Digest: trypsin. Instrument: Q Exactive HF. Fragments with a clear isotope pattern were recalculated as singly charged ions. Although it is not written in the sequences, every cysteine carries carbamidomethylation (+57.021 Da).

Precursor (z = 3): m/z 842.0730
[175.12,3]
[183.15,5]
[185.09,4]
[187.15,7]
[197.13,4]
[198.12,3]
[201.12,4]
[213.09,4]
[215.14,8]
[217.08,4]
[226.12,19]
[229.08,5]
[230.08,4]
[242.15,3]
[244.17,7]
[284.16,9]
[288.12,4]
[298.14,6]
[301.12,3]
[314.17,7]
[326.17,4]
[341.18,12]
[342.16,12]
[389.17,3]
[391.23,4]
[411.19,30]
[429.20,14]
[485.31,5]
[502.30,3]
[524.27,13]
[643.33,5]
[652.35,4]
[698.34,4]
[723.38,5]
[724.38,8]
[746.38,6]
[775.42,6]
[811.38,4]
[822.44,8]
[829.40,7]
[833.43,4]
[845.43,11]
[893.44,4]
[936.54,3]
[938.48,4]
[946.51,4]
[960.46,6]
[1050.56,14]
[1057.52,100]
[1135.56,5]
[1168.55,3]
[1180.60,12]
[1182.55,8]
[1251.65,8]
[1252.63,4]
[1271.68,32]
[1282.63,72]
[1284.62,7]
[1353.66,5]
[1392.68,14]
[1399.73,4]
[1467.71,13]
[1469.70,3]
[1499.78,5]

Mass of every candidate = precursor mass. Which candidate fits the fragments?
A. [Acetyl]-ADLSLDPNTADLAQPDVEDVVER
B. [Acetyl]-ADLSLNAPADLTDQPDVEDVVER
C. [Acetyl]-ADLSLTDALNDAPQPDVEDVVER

The answer is [Acetyl]-ADLSLTDALNDAPQPDVEDVVER, option C.

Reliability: 0.99
Identified fragments: [(1057.52, "y9"), (1282.63, "y11"), (411.19, "b4-H2O"), (226.12, "int(PQ)"), (429.20, "b4"), (524.27, "b5-H2O"), (1467.71, "b14"), (342.16, "b3"), (845.43, "y7"), (215.14, "int(LT)"), (829.40, "b8"), (314.17, "a3"), (187.15, "int(LT-CO)"), (960.46, "y8"), (643.33, "b6"), (229.08, "b2"), (1353.66, "y12"), (811.38, "b8-H2O"), (288.12, "int(TDA)"), (201.12, "int(LS)"), (217.08, "int(TD)"), (230.08, "int(ND)"), (197.13, "int(LT-H2O)"), (213.09, "int(PD)"), (185.09, "int(PD-CO)"), (175.12, "y1"), (1168.55, "y10-NH3"), (301.12, "int(NDA)"), (502.30, "y4"), (198.12, "int(PQ-CO)")]